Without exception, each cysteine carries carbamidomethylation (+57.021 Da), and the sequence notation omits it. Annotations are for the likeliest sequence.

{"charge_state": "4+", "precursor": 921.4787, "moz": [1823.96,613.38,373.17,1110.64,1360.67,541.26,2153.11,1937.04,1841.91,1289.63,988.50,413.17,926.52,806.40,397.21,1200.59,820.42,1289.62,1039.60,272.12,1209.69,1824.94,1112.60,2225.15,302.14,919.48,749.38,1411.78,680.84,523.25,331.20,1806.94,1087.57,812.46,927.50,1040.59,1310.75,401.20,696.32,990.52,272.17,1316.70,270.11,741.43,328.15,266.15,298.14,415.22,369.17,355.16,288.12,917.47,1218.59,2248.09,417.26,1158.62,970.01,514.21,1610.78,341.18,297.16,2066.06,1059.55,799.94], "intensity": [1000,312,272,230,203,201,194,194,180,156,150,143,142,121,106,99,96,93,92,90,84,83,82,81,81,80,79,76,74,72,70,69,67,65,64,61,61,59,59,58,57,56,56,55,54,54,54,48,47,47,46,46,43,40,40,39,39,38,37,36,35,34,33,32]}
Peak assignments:
417.26 → y3
613.38 → y5
741.43 → y6
812.46 → y7
926.52 → y8
1039.60 → y9
1110.64 → y10
1209.69 → y11
1310.75 → y12
1411.78 → y13
1823.96 → y17
1937.04 → y18
2066.06 → y19
2153.11 → y20
1112.60 → y21^2+
927.50 → y27^3+
272.12 → b3
373.17 → b4
541.26 → b6
806.40 → b9
1218.59 → b13
1289.63 → b14
1360.67 → b15
1806.94 → y17-NH3
355.16 → b4-H2O
523.25 → b6-H2O
1200.59 → b13-H2O
1841.91 → b20-H2O
266.15 → internal PAP
270.11 → internal ASE-H2O
288.12 → internal ASE
297.16 → internal AQP
298.14 → internal APE
302.14 → internal EAT
341.18 → internal ATPA
401.20 → internal ASEI
413.17 → internal PEAD
514.21 → internal PEADT
Matches:
* AEATPAPPAPESVAAVASEIPEADTTVALNAQPVNKR - 0.99
PTMs: none | Formula: C159H260N44O56 | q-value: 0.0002 | Observed mass: 3681.886 Da

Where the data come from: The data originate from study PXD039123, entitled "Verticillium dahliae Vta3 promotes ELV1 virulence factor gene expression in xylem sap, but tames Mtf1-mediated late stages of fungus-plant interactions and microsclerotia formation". Derived from Verticillium dahliae JR2. Experimental condition: strain: JR2; material: mycelium; medium: potato dextrose medium; time: 5 days growth; extract: GFP-Trap pull-down eluate. The protein sample was treated with trypsin for digestion. The measurements were made on Q Exactive HF. The peak lists were processed by MaxQuant, which moves fragments of known charge to their 1+ m/z.